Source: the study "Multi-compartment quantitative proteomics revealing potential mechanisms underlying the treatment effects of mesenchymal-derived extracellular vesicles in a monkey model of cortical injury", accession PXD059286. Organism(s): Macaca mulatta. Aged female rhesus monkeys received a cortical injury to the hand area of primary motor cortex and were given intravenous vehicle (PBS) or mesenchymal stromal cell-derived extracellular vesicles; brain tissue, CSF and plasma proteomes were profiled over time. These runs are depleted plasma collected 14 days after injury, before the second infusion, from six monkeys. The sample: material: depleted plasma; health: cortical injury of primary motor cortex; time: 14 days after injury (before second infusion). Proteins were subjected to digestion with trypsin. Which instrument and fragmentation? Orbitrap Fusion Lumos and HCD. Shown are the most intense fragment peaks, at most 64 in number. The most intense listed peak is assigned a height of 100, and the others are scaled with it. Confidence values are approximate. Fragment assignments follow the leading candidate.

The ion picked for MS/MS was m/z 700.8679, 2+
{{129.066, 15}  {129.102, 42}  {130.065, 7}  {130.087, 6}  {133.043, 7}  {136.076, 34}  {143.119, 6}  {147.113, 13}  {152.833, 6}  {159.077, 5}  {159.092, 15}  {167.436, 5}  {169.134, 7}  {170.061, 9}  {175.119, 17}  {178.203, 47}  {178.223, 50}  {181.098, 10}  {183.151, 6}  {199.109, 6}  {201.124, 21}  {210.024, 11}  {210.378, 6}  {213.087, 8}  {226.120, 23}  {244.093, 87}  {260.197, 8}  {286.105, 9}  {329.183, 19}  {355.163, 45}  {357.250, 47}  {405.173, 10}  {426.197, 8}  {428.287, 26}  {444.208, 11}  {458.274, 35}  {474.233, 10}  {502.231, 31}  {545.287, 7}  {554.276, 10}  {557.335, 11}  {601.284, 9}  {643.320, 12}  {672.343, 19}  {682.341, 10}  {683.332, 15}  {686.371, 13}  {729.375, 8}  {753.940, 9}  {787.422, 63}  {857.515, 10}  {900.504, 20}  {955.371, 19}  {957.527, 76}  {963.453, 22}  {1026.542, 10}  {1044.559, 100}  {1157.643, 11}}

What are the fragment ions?
147.113  y1 +K
260.197  y2 +L
357.250  y3 +P
428.287  y4 +A
557.335  y5 +E
686.371  y6 +E
787.422  y7 +T
900.504  y8 +I
957.527  y9 +G
1044.559  y10 +S
1157.643  y11 +L
129.066  b2 +GA
244.093  b3 +D
444.208  b5 +LS
129.102  y1-H2O
130.087  y1-NH3
1026.542  y10-H2O
426.197  b5-H2O
201.124  internal LS

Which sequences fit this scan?
GADLSGITEEAPLK
Probability: 0.99
Also possible: none found